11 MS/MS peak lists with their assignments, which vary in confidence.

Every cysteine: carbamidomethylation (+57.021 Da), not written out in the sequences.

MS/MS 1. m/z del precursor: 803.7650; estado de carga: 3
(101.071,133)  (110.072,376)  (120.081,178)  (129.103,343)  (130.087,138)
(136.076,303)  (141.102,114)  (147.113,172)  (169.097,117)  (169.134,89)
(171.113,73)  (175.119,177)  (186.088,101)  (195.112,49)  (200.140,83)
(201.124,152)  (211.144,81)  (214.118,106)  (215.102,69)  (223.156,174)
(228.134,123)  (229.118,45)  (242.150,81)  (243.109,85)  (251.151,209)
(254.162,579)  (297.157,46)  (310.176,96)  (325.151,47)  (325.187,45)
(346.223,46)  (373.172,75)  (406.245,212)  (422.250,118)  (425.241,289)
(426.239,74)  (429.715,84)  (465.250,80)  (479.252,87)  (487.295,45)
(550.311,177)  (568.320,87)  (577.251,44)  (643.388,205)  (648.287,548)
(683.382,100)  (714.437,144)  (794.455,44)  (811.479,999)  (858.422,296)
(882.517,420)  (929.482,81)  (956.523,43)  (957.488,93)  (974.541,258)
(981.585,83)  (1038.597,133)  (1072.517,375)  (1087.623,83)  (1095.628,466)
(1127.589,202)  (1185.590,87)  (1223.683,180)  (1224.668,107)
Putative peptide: not identified
Observed mass: 2408.273 Da

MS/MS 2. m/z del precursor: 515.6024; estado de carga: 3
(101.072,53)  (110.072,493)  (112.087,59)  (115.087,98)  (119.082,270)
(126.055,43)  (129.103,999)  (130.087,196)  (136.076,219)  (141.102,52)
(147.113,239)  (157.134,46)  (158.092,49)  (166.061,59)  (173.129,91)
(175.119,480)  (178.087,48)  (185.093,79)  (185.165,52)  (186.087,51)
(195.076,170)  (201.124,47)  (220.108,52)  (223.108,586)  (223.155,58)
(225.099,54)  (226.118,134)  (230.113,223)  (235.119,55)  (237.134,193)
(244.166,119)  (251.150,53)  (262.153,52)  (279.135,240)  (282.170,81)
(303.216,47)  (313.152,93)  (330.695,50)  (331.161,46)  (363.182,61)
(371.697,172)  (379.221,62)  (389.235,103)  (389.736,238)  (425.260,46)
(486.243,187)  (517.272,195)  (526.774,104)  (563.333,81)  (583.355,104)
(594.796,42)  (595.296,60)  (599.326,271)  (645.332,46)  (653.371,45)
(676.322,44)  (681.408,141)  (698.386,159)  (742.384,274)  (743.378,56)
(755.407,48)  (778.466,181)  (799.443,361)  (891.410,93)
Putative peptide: LKDPSLSQEDREK - 70%; alternatively other - 30%
Observed mass: 1543.785 Da
Explained peaks: 101.072 -> imm(Q); 112.087 -> imm(R-NH3); 129.103 -> y1-H2O+; 130.087 -> y1-NH3+; 147.113 -> y1+; 594.796 -> y10++; 595.296 -> y10++ iso1; 676.322 -> y5+; 891.410 -> y7+

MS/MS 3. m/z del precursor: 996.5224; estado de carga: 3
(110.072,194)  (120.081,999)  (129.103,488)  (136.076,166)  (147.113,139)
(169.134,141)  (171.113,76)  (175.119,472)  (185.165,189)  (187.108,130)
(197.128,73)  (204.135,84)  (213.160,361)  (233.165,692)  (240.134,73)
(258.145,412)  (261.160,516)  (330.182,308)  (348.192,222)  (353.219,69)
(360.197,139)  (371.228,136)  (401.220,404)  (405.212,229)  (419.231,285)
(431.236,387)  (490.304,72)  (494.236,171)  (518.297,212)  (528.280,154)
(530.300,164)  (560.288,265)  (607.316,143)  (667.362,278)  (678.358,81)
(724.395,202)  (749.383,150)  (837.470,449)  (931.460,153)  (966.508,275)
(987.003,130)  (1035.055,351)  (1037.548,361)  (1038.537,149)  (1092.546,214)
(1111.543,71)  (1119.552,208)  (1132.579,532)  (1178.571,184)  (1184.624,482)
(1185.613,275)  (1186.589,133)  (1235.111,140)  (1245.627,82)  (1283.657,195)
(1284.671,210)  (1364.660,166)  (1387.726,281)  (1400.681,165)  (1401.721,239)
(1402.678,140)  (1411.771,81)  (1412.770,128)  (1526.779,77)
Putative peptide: unidentified
Observed mass: 2986.545 Da

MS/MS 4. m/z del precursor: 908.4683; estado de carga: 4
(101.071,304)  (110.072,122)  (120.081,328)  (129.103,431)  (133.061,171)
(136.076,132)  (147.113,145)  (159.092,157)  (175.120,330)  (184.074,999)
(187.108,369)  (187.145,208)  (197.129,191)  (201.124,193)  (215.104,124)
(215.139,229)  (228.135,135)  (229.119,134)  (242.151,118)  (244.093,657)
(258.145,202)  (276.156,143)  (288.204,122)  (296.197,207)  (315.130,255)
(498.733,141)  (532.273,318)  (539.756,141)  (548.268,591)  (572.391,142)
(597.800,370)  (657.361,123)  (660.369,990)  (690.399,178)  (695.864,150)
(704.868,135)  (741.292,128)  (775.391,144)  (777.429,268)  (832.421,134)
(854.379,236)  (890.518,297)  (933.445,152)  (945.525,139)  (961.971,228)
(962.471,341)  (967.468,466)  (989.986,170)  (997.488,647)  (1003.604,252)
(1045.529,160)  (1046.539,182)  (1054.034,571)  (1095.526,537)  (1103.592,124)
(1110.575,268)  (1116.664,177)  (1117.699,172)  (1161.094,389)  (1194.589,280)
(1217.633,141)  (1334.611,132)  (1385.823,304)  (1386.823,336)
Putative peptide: none found
Observed mass: 3629.844 Da

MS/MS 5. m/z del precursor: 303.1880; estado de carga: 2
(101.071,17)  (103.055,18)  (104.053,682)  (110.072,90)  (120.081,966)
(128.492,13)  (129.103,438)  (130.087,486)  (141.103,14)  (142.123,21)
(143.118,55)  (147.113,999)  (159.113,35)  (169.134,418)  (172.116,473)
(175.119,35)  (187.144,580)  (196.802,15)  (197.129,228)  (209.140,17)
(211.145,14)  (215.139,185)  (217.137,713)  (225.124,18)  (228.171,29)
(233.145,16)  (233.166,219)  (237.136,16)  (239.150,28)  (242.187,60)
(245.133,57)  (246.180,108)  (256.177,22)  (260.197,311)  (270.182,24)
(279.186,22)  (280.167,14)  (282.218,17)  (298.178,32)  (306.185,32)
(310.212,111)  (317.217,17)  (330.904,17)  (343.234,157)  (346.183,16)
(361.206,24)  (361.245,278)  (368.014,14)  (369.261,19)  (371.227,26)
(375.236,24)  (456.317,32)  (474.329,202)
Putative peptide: unassigned
Observed mass: 604.361 Da

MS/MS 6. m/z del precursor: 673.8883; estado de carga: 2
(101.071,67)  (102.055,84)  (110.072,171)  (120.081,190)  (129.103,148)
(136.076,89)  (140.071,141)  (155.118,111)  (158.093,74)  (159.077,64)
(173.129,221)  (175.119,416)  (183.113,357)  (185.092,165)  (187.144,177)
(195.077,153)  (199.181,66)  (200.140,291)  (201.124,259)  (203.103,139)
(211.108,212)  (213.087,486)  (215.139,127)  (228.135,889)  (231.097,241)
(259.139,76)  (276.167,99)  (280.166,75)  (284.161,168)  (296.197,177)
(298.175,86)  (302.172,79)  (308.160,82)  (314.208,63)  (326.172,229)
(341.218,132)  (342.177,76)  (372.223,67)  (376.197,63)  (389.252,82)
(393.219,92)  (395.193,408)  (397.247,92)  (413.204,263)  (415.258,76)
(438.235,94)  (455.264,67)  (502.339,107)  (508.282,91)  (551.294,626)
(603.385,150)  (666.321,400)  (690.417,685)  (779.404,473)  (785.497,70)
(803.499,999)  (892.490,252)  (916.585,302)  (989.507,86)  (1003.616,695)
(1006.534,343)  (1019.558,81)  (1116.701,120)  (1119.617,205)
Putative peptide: no peptide assigned
Observed mass: 1345.762 Da

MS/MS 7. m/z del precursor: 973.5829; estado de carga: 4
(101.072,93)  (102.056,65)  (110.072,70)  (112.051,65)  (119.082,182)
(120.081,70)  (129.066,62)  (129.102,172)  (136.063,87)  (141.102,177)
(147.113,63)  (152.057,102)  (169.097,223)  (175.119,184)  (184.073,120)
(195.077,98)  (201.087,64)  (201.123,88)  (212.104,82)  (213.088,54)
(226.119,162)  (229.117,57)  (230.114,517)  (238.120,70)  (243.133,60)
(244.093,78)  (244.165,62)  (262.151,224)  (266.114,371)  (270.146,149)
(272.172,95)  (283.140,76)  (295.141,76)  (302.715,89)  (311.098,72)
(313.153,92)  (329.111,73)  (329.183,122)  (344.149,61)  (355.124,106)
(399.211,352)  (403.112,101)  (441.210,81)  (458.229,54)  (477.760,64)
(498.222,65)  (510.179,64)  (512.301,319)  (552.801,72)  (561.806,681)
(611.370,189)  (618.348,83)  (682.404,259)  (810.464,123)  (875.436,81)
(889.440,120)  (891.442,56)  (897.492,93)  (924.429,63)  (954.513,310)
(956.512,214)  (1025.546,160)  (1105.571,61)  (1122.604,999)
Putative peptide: unidentified
Observed mass: 3890.302 Da

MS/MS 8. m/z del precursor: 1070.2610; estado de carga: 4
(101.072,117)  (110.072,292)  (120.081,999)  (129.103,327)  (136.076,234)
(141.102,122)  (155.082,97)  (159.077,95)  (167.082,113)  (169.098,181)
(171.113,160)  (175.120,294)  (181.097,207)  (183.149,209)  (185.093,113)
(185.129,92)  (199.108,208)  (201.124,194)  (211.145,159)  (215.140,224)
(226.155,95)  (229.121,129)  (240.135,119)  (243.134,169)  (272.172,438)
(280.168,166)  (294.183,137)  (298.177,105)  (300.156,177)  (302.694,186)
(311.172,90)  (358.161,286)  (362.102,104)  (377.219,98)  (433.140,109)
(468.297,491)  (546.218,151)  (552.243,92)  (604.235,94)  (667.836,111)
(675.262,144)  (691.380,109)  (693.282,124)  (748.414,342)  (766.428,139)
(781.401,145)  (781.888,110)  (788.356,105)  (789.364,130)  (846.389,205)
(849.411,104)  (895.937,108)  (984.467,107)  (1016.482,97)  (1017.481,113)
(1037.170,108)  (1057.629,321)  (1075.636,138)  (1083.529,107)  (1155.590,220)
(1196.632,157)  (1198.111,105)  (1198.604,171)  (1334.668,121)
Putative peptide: no peptide assigned
Observed mass: 4277.015 Da

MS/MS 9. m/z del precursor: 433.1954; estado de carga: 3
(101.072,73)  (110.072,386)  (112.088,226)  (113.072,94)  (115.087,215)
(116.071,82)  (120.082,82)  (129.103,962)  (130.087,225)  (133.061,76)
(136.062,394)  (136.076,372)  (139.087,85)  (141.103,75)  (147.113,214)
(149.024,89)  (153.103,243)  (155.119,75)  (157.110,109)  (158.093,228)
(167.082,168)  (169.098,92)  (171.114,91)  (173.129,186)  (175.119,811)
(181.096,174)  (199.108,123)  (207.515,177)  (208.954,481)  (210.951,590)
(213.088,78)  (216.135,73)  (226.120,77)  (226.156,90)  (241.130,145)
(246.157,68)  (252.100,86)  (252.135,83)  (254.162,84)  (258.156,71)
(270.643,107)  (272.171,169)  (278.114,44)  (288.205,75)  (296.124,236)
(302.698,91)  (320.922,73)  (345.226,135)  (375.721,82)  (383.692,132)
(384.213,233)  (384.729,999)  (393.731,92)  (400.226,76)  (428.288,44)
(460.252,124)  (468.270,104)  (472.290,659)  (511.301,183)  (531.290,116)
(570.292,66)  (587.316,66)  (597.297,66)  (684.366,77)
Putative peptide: SKDGT(ph)PTADVAR - 65%; alternatively SKDGTPT(ph)ADVAR - 10%; alternatively other - 25%
Positional isomers that this scan does not fully resolve.
Observed mass: 1296.564 Da
Explained peaks (top candidate): 112.088 -> imm(R-NH3); 157.110 -> y1-H2O+; 158.093 -> y1-NH3+; 175.119 -> y1+; 199.108 -> b2-NH3+; 216.135 -> b2+; 246.157 -> y2+; 345.226 -> y3+; 460.252 -> y4+; 531.290 -> y5+

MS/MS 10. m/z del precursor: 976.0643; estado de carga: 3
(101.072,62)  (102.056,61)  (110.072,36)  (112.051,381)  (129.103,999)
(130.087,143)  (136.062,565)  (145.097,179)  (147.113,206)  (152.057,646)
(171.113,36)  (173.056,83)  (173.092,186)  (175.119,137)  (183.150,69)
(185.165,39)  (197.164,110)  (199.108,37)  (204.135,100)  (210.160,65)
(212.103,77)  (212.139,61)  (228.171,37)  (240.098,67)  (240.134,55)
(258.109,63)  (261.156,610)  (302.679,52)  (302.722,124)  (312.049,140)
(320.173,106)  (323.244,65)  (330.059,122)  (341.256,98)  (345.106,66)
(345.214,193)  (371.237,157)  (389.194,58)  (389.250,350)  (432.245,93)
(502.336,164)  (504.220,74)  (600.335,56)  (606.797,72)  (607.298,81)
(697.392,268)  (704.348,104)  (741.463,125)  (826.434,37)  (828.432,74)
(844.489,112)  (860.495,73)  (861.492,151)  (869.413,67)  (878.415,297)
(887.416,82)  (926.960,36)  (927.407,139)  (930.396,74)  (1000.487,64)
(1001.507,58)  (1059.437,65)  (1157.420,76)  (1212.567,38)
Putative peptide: none found
Observed mass: 2925.171 Da

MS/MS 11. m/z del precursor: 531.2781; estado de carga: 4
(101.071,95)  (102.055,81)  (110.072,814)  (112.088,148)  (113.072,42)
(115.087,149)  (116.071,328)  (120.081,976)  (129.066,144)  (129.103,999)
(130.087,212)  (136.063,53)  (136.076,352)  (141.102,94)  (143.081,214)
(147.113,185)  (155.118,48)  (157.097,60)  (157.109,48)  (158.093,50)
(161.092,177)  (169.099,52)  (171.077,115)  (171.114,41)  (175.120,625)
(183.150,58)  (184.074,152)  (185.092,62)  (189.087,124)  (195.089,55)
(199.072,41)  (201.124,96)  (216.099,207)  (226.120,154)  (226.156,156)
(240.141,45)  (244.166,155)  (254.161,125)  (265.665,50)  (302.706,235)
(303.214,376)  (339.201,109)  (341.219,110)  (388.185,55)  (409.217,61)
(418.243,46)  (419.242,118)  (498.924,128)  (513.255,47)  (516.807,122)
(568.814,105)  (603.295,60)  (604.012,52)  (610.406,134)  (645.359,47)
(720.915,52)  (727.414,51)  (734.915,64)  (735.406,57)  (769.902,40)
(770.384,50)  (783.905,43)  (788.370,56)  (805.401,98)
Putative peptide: TNPKNS(ph)PRPGAARPVSAPPK - 55%; alternatively TNPKNSPRPGAARPVS(ph)APPK - 35%
Positional isomers that this scan does not fully resolve.
Observed mass: 2121.083 Da
Explained peaks (top candidate): 112.088 -> imm(R-NH3); 129.103 -> y1-H2O+; 130.087 -> y1-NH3+; 147.113 -> y1+; 171.114 -> y3++; 199.072 -> b2-NH3+; 216.099 -> b2+; 226.156 -> y2-H2O+; 244.166 -> y2+; 339.201 -> y7-H2O++; 341.219 -> y3+; 516.807 -> y11-H2O++

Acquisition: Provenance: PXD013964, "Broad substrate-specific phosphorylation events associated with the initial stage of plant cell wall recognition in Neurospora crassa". Sampled organism(s): Neurospora crassa. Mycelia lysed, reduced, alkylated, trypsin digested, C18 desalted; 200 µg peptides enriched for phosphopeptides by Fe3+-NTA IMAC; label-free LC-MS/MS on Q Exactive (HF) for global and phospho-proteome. Cleavage enzyme: trypsin.